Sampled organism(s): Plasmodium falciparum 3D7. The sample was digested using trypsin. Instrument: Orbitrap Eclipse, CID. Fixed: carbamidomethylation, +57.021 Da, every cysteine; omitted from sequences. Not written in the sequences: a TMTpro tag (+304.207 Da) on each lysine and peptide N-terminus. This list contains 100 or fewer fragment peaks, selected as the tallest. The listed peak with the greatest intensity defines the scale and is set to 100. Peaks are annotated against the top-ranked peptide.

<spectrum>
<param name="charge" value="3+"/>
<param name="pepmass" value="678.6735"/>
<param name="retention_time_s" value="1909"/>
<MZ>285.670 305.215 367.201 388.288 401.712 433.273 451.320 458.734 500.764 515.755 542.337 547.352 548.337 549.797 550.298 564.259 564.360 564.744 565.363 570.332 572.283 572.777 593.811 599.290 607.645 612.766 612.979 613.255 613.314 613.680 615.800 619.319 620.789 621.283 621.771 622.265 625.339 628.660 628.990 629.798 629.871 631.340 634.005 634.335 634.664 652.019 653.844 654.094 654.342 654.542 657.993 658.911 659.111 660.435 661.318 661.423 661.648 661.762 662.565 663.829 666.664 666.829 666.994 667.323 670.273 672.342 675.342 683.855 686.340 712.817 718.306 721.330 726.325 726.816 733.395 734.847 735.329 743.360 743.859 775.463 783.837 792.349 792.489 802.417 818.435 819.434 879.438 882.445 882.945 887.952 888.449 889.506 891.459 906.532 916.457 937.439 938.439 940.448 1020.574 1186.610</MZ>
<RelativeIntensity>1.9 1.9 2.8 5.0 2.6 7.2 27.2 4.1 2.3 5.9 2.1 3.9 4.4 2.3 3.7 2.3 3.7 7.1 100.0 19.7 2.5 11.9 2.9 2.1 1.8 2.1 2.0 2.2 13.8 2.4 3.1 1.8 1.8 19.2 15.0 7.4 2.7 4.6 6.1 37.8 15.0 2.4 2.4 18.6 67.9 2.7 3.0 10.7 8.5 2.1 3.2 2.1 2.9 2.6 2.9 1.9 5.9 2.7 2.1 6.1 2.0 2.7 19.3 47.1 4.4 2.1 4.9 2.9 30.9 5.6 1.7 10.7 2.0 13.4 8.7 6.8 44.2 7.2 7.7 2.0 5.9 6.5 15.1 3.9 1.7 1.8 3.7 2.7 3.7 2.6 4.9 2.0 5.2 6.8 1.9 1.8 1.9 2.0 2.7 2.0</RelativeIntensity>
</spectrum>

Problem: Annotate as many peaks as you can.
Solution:
y1 +K: 451.320
y2 +N: 565.363
y4 +NI: 792.489
y5 +N: 906.532
y6 +N: 1020.574
b1 +Q: 433.273
b2 +H: 570.332
b2^2: 285.670
b3 +Y: 733.395
b3^2: 367.201
b6^2 +S(ph)NN: 564.744
b7^2 +N: 621.771
b9^2 +NI: 735.329
b10^2 +N: 792.349
y2-H2O: 547.352
y2-NH3: 548.337
y3-H2O: 660.435
y3-NH3: 661.423
y4-NH3: 775.463
y5-NH3: 889.506
y9-H3PO4^2: 683.855
b4-H3PO4: 802.417
b4-H3PO4^2: 401.712
b5-H3PO4: 916.457
b5-H3PO4^2: 458.734
b6-H3PO4^2: 515.755
b7-H3PO4^2: 572.777
b7-NH3^2: 613.255
b8-H3PO4^2: 629.798
b8-NH3^2: 670.273
b9-H3PO4^2: 686.340
b9-H2O^2: 726.325
b9-NH3^2: 726.816
b10-H3PO4^2: 743.360
b10-NH3^2: 783.837
a2: 542.337
intact tag: 305.215
b10-H3PO4^2 M+1: 743.859

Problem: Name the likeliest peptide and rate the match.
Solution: QHYS(ph)NNNNINK - very high, 99%